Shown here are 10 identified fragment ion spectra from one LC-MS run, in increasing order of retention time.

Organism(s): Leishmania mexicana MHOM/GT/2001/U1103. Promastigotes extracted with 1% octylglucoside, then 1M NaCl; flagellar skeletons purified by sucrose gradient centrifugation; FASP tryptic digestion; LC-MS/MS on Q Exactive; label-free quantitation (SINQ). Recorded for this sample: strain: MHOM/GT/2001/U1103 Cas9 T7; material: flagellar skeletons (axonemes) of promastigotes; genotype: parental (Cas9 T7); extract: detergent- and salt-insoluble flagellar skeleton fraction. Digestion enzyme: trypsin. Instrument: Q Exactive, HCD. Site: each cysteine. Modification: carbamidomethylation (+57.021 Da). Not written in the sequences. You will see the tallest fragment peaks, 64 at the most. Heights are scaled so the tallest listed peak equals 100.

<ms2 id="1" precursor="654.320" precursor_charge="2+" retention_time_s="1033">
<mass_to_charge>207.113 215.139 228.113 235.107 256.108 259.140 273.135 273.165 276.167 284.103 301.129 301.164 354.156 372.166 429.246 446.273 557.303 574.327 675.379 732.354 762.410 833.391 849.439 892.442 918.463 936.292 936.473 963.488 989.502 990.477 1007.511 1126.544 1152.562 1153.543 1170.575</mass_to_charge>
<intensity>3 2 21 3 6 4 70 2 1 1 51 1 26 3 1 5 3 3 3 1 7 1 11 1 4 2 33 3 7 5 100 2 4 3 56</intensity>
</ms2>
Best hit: HYASSSTQGLTR
Certainty: firm, 99%
Peak identities: [(207.11, "internal YA-CO"), (215.14, "internal LT"), (235.11, "internal YA"), (259.14, "y(2)-NH3"), (273.14, "a(2)"), (276.17, "y(2)"), (301.13, "b(2)"), (354.16, "b(3)-H2O"), (372.17, "b(3)"), (429.25, "y(4)-NH3"), (446.27, "y(4)"), (557.30, "y(5)-NH3"), (574.33, "y(5)"), (675.38, "y(6)"), (762.41, "y(7)"), (849.44, "y(8)"), (918.46, "y(9)-H2O"), (936.47, "y(9)"), (989.50, "y(10)-H2O"), (990.48, "y(10)-NH3"), (1007.51, "y(10)"), (1152.56, "y(11)-H2O"), (1153.54, "y(11)-NH3"), (1170.58, "y(11)")]

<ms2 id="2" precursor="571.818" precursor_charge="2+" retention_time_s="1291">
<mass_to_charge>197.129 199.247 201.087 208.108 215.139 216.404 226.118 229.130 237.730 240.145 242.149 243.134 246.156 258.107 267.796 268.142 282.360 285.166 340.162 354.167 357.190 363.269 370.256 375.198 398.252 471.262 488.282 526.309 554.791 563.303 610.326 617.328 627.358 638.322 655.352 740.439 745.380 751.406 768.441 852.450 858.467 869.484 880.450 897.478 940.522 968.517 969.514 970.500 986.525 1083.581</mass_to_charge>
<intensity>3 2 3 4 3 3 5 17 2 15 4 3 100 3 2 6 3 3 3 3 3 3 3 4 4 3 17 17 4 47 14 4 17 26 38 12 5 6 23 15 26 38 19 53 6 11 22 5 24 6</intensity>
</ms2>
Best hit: RQLQELEAR
Certainty: firm, 99%
Peak identities: [(201.09, "internal EA"), (215.14, "internal EL-CO"), (229.13, "y(2)-NH3"), (242.15, "internal QL"), (243.13, "internal EL"), (246.16, "y(2)"), (258.11, "internal QE"), (268.14, "b(2)-NH3"), (285.17, "b(2)"), (357.19, "y(3)-H2O"), (370.26, "a(3)"), (375.20, "y(3)"), (398.25, "b(3)"), (488.28, "y(4)"), (526.31, "b(4)"), (563.30, "p-NH3(2+)"), (617.33, "y(5)"), (627.36, "a(5)"), (638.32, "b(5)-NH3"), (655.35, "b(5)"), (740.44, "a(6)"), (745.38, "y(6)"), (751.41, "b(6)-NH3"), (768.44, "b(6)"), (858.47, "y(7)"), (869.48, "a(7)"), (880.45, "b(7)-NH3"), (897.48, "b(7)"), (940.52, "a(8)"), (968.52, "b(8)"), (986.53, "y(8)")]

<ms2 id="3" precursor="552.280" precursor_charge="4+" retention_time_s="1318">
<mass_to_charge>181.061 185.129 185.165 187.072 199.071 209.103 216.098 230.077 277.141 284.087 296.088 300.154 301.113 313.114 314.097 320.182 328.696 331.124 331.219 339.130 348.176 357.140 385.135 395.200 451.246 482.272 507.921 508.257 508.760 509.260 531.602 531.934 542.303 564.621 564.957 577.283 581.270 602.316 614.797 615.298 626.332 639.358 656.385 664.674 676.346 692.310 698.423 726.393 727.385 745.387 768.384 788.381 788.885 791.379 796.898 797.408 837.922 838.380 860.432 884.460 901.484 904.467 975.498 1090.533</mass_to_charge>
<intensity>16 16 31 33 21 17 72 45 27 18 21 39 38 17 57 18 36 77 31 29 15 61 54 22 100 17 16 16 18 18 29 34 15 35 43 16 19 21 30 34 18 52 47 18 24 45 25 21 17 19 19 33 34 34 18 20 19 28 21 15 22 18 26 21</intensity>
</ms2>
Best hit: TNDALVAHRPDDSASPVERR
Certainty: firm, 99%
Peak identities: [(185.13, "internal AL"), (187.07, "internal DA"), (199.07, "b(2)-NH3"), (209.10, "internal AH"), (216.10, "b(2)"), (230.08, "internal ND"), (300.15, "internal DAL"), (301.11, "internal NDA"), (313.11, "b(3)-H2O"), (314.10, "b(3)-NH3"), (320.18, "y(5)-NH3(2+)"), (328.70, "y(5)(2+)"), (331.12, "b(3)"), (331.22, "y(2)"), (385.14, "b(4)-NH3"), (451.25, "y(8)(2+)"), (482.27, "internal PVER"), (507.92, "y(13)(3+)"), (508.26, "y(13)(3+) M+1"), (508.76, "y(9)(2+)"), (509.26, "y(9)(2+) M+1"), (531.60, "y(14)(3+)"), (531.93, "y(14)(3+) M+1"), (542.30, "y(4)-NH3"), (564.62, "y(15)(3+)"), (564.96, "y(15)(3+) M+1"), (602.32, "y(16)(3+)"), (614.80, "y(11)(2+)"), (615.30, "y(11)(2+) M+1"), (639.36, "y(5)-NH3"), (656.39, "y(5)"), (726.39, "y(6)-NH3"), (788.38, "y(14)-NH3(2+)"), (788.89, "y(14)-NH3(2+) M+1"), (796.90, "y(14)(2+)"), (837.92, "y(15)-NH3(2+)"), (884.46, "y(8)-NH3"), (901.48, "y(8)")]

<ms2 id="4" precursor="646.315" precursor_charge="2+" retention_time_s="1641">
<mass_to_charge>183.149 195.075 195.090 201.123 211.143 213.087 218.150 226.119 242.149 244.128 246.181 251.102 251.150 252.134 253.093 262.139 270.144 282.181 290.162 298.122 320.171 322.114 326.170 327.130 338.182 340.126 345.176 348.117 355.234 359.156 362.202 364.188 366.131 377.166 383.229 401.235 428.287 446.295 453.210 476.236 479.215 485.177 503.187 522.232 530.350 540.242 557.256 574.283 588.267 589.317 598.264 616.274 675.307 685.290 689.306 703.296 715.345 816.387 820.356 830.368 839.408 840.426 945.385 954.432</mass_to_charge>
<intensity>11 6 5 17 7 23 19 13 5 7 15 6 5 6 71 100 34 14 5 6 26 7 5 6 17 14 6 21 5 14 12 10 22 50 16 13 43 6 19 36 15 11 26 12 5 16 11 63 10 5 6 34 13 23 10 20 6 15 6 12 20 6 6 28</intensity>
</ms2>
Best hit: SLHDSYIVDDK
Certainty: firm, 99%
Peak identities: [(201.12, "b(2)"), (244.13, "y(2)-H2O"), (262.14, "y(2)"), (320.17, "b(3)-H2O"), (322.11, "internal HDS-H2O"), (338.18, "b(3)"), (340.13, "internal HDS"), (348.12, "internal DSY-H2O"), (359.16, "y(3)-H2O"), (364.19, "internal SYI"), (366.13, "internal DSY"), (377.17, "y(3)"), (453.21, "b(4)"), (476.24, "y(4)"), (479.22, "internal DSYI"), (503.19, "internal HDSY"), (522.23, "b(5)-H2O"), (540.24, "b(5)"), (589.32, "y(5)"), (675.31, "a(6)"), (685.29, "b(6)-H2O"), (703.30, "b(6)"), (816.39, "b(7)"), (839.41, "y(7)"), (954.43, "y(8)")]

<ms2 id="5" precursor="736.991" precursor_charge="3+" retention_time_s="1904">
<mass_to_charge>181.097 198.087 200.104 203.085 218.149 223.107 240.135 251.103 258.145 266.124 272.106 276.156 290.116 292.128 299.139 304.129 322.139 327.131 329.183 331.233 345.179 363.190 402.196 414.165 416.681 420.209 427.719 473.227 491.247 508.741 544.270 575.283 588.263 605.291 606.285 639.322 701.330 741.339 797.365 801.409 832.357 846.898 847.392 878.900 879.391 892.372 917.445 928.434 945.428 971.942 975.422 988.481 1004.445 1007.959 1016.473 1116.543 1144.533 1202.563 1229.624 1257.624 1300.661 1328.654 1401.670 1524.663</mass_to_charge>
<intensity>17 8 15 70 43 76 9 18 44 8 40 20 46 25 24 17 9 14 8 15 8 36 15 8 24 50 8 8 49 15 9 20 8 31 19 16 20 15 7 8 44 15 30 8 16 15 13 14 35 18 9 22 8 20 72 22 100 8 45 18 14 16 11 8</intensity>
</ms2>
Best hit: MASYYQAERDEM[+15.9949]LNAGSEK
Certainty: firm, 99%
Peak identities: [(203.09, "b(2)"), (258.15, "y(2)-H2O"), (272.11, "b(3)-H2O"), (276.16, "y(2)"), (290.12, "b(3)"), (304.13, "internal ASY-H2O"), (322.14, "internal ASY"), (345.18, "y(3)-H2O"), (363.19, "y(3)"), (402.20, "y(4)-H2O"), (414.17, "internal SYY"), (420.21, "y(4)"), (491.25, "y(5)"), (588.26, "y(6)-NH3"), (605.29, "y(6)"), (797.37, "y(14)(2+)"), (801.41, "y(8)-CH4SO"), (846.90, "y(15)-CH4SO(2+)"), (847.39, "y(8)-H2O"), (878.90, "y(15)(2+)"), (1401.67, "y(13)-CH4SO")]

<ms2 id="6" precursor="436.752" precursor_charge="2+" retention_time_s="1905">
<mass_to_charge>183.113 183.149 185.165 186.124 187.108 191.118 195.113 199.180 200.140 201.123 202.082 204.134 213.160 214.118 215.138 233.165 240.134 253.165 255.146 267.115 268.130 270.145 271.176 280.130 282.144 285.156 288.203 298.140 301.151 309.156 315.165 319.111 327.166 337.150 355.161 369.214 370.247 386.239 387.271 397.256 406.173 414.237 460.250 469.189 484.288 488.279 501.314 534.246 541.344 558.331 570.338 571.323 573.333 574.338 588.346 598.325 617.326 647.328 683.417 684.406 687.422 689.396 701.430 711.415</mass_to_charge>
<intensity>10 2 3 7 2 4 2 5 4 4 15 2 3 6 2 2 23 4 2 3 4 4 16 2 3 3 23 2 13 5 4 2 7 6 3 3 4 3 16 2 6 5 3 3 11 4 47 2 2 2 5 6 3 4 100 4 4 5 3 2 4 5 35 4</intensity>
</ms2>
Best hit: GNLSNVIR
Certainty: firm, 99%
Peak identities: [(183.11, "internal LS-H2O"), (185.17, "internal VI-CO"), (186.12, "internal NV-CO"), (201.12, "internal LS"), (202.08, "internal SN"), (213.16, "internal VI"), (214.12, "internal NV"), (268.13, "b(3)-NH3"), (271.18, "y(2)-NH3"), (285.16, "b(3)"), (288.20, "y(2)"), (301.15, "internal SNV"), (315.17, "internal NLS"), (355.16, "b(4)-NH3"), (370.25, "y(3)-NH3"), (387.27, "y(3)"), (414.24, "internal LSNV"), (484.29, "y(4)-NH3"), (501.31, "y(4)"), (570.34, "y(5)-H2O"), (571.32, "y(5)-NH3"), (588.35, "y(5)"), (683.42, "y(6)-H2O"), (684.41, "y(6)-NH3"), (701.43, "y(6)")]

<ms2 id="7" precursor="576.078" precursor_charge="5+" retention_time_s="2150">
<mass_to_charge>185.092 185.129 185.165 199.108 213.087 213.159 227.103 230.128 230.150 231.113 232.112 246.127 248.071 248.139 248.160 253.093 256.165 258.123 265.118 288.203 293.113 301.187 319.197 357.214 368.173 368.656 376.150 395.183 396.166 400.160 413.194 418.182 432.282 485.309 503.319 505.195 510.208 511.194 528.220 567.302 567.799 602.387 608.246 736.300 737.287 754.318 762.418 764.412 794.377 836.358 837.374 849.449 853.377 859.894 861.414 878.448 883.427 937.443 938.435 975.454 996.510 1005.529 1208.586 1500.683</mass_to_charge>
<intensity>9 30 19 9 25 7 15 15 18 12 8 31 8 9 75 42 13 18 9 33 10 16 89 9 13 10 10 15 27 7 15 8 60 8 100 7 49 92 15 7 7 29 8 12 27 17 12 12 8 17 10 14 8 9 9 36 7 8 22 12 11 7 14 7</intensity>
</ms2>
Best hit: QFHDPEVAEGRKEPDYESCVAIATK
Certainty: good, 90%
Peak identities: [(185.09, "internal DP-CO"), (185.13, "internal AI"), (199.11, "internal PE-CO"), (213.09, "internal DP"), (227.10, "internal PE"), (230.15, "y(2)-H2O"), (248.07, "internal SC"), (248.14, "a(2)"), (248.16, "y(2)"), (253.09, "internal HD"), (256.17, "internal AIA"), (258.12, "b(2)-H2O"), (265.12, "internal YE-CO"), (293.11, "internal YE"), (301.19, "y(3)-H2O"), (319.20, "y(3)"), (357.21, "internal AIAT"), (368.66, "b(6)-H2O(2+)"), (376.15, "internal PDY"), (395.18, "b(3)-H2O"), (396.17, "b(3)-NH3"), (400.16, "internal FHD"), (413.19, "b(3)"), (432.28, "y(4)"), (485.31, "y(5)-H2O"), (503.32, "y(5)"), (505.20, "internal EPDY"), (510.21, "b(4)-H2O"), (511.19, "b(4)-NH3"), (528.22, "b(4)"), (602.39, "y(6)"), (608.25, "b(5)-NH3"), (736.30, "b(6)-H2O"), (737.29, "b(6)-NH3"), (754.32, "b(6)"), (762.42, "y(7)"), (836.36, "b(7)-NH3"), (849.45, "y(8)"), (853.38, "b(7)"), (859.89, "b(15)-NH3(2+)")]

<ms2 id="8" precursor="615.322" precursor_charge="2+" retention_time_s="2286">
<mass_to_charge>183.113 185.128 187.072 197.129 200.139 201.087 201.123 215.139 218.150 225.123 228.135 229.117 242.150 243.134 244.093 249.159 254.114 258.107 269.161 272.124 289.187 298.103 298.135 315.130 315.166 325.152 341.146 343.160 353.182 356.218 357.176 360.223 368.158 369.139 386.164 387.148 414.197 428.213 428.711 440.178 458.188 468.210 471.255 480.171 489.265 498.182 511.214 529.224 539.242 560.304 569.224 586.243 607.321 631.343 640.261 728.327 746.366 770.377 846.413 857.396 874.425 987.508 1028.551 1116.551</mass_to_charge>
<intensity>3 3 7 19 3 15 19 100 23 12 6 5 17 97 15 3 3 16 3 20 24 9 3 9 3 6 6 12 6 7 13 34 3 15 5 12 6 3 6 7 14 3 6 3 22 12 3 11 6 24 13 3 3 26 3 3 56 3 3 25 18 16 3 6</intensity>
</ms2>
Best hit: LELQDAAEAAAK
Certainty: firm, 99%
Peak identities: [(187.07, "internal DA"), (200.14, "y(2)-H2O"), (201.09, "internal AE"), (201.12, "y(2)-NH3"), (215.14, "a(2)"), (218.15, "y(2)"), (225.12, "b(2)-H2O"), (242.15, "internal LQ"), (243.13, "b(2)"), (244.09, "internal QD"), (254.11, "internal AAE-H2O"), (258.11, "internal DAA"), (272.12, "internal AAE"), (289.19, "y(3)"), (315.13, "internal QDA"), (343.16, "internal AAEA"), (356.22, "b(3)"), (357.18, "internal LQD"), (360.22, "y(4)"), (386.16, "internal QDAA"), (387.15, "internal DAAE"), (428.21, "internal LQDA"), (428.71, "y(9)-H2O(2+)"), (471.26, "y(5)-H2O"), (489.27, "y(5)"), (560.30, "y(6)"), (631.34, "y(7)"), (746.37, "y(8)"), (857.40, "y(9)-NH3"), (874.43, "y(9)"), (987.51, "y(10)"), (1116.55, "y(11)")]

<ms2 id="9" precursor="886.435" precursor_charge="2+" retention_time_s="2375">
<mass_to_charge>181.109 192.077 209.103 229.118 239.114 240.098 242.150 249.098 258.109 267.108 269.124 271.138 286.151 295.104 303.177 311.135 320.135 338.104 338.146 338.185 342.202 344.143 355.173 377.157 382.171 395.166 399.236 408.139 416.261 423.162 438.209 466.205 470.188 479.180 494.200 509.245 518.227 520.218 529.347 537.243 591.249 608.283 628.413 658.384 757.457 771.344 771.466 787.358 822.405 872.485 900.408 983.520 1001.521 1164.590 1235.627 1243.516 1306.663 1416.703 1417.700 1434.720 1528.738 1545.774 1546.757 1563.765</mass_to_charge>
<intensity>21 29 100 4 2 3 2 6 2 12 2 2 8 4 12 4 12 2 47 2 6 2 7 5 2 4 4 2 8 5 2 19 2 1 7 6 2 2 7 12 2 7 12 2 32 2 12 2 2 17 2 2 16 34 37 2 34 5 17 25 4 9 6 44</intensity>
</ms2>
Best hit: AHEQAAYEDEVLLQR
Certainty: firm, 99%
Peak identities: [(181.11, "a(2)"), (209.10, "b(2)"), (229.12, "internal EV"), (239.11, "internal HE-CO"), (240.10, "internal EQ-H2O"), (242.15, "internal LQ"), (249.10, "internal HE-H2O"), (258.11, "internal EQ"), (267.11, "internal HE"), (271.14, "internal QAA"), (286.15, "y(2)-NH3"), (303.18, "y(2)"), (320.14, "b(3)-H2O"), (338.15, "b(3)"), (342.20, "internal EVL"), (344.14, "internal DEV"), (377.16, "internal HEQ-H2O"), (395.17, "internal HEQ"), (399.24, "y(3)-NH3"), (408.14, "internal YED"), (416.26, "y(3)"), (438.21, "a(4)"), (466.21, "b(4)"), (479.18, "internal AYED"), (509.25, "a(5)"), (520.22, "b(5)-NH3"), (529.35, "y(4)"), (537.24, "b(5)"), (591.25, "b(6)-NH3"), (608.28, "b(6)"), (628.41, "y(5)"), (757.46, "y(6)"), (771.34, "b(7)"), (872.49, "y(7)"), (983.52, "y(8)-H2O"), (1001.52, "y(8)"), (1164.59, "y(9)"), (1235.63, "y(10)"), (1243.52, "b(11)"), (1306.66, "y(11)"), (1416.70, "y(12)-H2O"), (1417.70, "y(12)-NH3"), (1434.72, "y(12)"), (1563.77, "y(13)")]

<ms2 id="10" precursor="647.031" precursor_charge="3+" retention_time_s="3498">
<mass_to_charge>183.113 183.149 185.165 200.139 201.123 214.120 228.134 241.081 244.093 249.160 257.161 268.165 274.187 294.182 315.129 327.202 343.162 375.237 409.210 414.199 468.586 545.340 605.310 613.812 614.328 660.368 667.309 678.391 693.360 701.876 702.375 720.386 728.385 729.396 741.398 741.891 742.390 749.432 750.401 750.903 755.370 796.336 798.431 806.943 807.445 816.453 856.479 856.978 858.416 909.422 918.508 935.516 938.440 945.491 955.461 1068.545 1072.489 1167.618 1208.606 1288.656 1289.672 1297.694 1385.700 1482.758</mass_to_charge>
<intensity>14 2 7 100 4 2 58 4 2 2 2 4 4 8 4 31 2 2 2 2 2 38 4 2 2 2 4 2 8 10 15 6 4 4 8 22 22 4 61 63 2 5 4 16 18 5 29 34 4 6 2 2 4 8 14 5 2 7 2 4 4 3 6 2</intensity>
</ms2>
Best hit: NIVIPPGFREGVDAVTVR
Certainty: firm, 99%
Peak identities: [(183.11, "internal VT-H2O"), (200.14, "a(2)"), (201.12, "internal VT"), (228.13, "b(2)"), (257.16, "y(2)-NH3"), (274.19, "y(2)"), (327.20, "b(3)"), (343.16, "internal GVDA"), (375.24, "y(3)"), (545.34, "y(5)"), (660.37, "y(6)"), (693.36, "y(13)-NH3(2+)"), (701.88, "y(13)(2+)"), (702.38, "y(13)(2+) M+1"), (741.40, "y(14)-H2O(2+)"), (741.89, "y(14)-NH3(2+)"), (742.39, "y(14)-NH3(2+) M+1"), (750.40, "y(14)(2+)"), (750.90, "y(14)(2+) M+1"), (806.94, "y(15)(2+)"), (807.45, "y(15)(2+) M+1"), (816.45, "y(8)"), (856.48, "y(16)(2+)"), (856.98, "y(16)(2+) M+1"), (945.49, "y(9)"), (1288.66, "y(12)-NH3"), (1482.76, "y(14)-NH3")]